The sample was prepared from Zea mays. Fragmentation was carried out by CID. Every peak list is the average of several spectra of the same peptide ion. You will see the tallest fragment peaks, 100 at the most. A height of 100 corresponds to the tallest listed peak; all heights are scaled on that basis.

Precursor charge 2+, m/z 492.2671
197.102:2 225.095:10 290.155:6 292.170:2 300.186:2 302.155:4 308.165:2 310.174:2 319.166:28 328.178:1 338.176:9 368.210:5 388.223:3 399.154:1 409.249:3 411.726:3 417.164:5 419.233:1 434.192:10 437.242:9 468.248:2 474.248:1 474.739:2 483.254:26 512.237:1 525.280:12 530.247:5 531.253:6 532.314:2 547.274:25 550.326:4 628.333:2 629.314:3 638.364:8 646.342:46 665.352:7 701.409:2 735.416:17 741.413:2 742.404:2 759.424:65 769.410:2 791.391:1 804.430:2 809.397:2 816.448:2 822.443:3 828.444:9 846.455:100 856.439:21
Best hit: HSIVIDGSR
Chance of being right: 99%
PTMs: none | Calculated mass: 982.5196 Da | Intensity explained: 78% | Residues the ladder does not order: G7-S8
Peak labels:
| m/z | ion |
|---|---|
| 197.102 | a2 |
| 225.095 | b2 |
| 300.186 | int(SIV) |
| 319.166 | y3 |
| 328.178 | int(VID) |
| 338.176 | b3 |
| 409.249 | a4 |
| 417.164 | y4-NH3 |
| 419.233 | b4-H2O |
| 434.192 | y4 |
| 437.242 | b4 |
| 483.254 | prec-H2O^2 |
| 530.247 | y5-NH3 |
| 532.314 | b5-H2O |
| 547.274 | y5 |
| 550.326 | b5 |
| 628.333 | y6-H2O |
| 629.314 | y6-NH3 |
| 646.342 | y6 |
| 665.352 | b6 |
| 741.413 | y7-H2O |
| 742.404 | y7-NH3 |
| 759.424 | y7 |
| 791.391 | b8-H2O |
| 809.397 | b8 |
| 828.444 | y8-H2O |
| 846.455 | y8 |